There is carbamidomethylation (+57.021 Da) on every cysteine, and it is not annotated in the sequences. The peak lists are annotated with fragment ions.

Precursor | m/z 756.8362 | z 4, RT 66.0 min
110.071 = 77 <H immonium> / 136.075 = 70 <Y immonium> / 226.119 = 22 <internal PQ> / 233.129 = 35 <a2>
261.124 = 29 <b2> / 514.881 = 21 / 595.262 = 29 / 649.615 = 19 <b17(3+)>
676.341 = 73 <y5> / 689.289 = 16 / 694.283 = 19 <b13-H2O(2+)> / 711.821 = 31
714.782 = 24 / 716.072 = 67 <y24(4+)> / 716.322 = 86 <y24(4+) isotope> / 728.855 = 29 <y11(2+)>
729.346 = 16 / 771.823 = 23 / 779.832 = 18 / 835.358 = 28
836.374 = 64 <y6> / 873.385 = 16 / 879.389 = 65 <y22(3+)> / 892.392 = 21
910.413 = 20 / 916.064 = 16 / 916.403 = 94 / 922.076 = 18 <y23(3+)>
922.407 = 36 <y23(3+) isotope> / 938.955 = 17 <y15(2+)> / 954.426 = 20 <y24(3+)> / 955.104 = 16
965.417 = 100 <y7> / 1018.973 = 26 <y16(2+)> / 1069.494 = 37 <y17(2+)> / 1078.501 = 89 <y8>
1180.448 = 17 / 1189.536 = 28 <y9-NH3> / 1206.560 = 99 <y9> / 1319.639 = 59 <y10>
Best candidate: YPQGGSCHTCGSIYHLQIECPEFQR (near certain, 99%)
Modified residues: only the fixed ones
Molecular formula: C129H190N38O41S3
Mass error: +1.5 ppm
Matched intensity: 75%
Bond coverage: 13 of 24
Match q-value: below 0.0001
Source protein: Zinc knuckle domain-containing protein (TGME49_218358, A0A125YVH5)
Residues: 355-379
Protein's organism: Toxoplasma gondii

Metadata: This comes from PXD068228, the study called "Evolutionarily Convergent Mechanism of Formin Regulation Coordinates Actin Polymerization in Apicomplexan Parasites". The sample was sourced from Toxoplasma gondii ME49. Sample conditions: strain: ME49; extract: in-gel tryptic digest. Proteolytic enzyme: trypsin. Spectra from Orbitrap Eclipse.